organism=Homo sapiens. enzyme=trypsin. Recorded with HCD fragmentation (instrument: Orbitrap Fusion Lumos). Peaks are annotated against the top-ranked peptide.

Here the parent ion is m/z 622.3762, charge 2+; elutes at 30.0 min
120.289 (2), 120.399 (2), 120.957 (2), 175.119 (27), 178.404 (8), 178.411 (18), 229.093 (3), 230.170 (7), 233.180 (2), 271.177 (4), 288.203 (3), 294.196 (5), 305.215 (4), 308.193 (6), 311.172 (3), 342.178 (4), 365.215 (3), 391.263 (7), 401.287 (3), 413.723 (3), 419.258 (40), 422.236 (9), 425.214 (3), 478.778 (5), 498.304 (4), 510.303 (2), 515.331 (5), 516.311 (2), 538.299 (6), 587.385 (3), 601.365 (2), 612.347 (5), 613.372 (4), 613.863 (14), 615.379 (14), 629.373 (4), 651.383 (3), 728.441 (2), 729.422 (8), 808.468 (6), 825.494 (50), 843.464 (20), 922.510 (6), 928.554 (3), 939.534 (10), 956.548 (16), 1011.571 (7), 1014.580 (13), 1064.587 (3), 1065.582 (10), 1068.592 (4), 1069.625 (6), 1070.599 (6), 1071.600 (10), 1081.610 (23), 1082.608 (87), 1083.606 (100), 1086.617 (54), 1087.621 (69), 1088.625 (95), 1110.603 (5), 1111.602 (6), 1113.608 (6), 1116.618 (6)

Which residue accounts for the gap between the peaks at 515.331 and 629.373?
For a gap of 114.042, the match is asparagine (N), with residue mass 114.043.

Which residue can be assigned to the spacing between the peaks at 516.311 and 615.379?
The difference is 99.068, which corresponds to valine (V), residue mass 99.068.

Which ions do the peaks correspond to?
y1: 175.12
y2: 288.20
y3: 401.29
y4: 515.33
y5: 629.37
y6: 728.44
y7: 825.49
b1: 419.26
b2: 516.31
b3: 615.38
b4: 729.42
b5: 843.46
b6: 956.55
b7: 1069.63
y2-NH3: 271.18
y5-NH3: 612.35
y7-NH3: 808.47
b2-H2O: 498.30
a1: 391.26
a3: 587.39
a6: 928.55
p-H2O++: 613.37
p-NH3++: 613.86
int. PVN: 311.17
int. NNL: 342.18
int. PVNN: 425.21
int. PVNNL: 538.30
int. PVNNLI: 651.38
cleaved tag: 305.22

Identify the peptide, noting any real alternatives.
1. (tmtpro)-NPVNNLIR (0.99)